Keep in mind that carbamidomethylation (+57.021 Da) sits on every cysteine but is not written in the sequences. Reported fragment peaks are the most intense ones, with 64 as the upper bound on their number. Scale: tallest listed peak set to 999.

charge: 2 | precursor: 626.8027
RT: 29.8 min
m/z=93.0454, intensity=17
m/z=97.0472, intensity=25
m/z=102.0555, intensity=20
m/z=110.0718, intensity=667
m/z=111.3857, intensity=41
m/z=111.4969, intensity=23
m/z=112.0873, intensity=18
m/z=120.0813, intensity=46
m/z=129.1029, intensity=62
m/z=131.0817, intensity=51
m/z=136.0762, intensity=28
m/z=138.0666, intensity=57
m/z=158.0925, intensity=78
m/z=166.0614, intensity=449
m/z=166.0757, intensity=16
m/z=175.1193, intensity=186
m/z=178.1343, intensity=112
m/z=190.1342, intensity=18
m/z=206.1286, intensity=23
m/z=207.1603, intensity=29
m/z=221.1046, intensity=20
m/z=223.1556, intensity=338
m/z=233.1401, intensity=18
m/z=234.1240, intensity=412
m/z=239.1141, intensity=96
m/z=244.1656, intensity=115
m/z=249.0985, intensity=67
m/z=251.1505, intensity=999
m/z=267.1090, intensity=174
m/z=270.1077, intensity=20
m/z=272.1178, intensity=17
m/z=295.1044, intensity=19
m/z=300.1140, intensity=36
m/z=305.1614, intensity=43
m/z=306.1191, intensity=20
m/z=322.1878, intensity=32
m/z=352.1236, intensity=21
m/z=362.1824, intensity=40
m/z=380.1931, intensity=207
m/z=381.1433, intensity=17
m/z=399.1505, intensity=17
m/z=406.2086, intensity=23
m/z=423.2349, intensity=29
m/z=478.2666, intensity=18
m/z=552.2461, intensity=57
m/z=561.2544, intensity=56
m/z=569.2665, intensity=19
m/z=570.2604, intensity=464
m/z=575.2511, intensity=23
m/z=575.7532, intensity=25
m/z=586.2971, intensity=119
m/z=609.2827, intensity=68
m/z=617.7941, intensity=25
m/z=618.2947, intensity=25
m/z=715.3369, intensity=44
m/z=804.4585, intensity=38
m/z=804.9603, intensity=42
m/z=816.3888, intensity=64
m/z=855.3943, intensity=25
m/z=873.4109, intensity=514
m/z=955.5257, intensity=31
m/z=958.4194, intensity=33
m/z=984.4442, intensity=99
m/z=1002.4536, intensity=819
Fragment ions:
  251.15 b2+
  1002.45 y8+
  110.07 Imm-H
  873.41 y7+
  570.26 y9++
  223.16 a2+
  380.19 b3+
  175.12 y1+
  267.11 int(HE)
  586.30 y4+
  984.44 y8-H2O+
  239.11 int(HE-CO)
  158.09 y1-NH3+
  249.10 int(HE-H2O)
  816.39 y6+
  561.25 y9-H2O++
  120.08 Imm-F
  715.34 y5+
  305.16 y2-NH3+
  362.18 b3-H2O+
  322.19 y2+
  423.23 y3+
  136.08 Imm-Y
  855.39 y7-H2O+
  618.29 precursor-NH3++
  617.79 precursor-H2O++
  406.21 y3-NH3+
  102.06 Imm-E
  569.27 y4-NH3+
  233.14 b2-H2O+
  112.09 Imm-R-NH3
Suggested sequence: LHEGTEYTFR
Reliability: 99%
Alternative assignments: none
Formula: C56H81N15O18
Monoisotopic mass: 1251.5884 Da
Error: +2.0 ppm
Explained intensity: 73%
Bond coverage: 9 of 9
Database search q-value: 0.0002
Precursor neutral mass: 1251.591 Da

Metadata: The sample under study is from Sus scrofa domesticus. Conditions of this sample: material: decellularized heart extracellular matrix hydrogel. The protease here was trypsin. Spectra were recorded on Q Exactive HF using HCD fragmentation.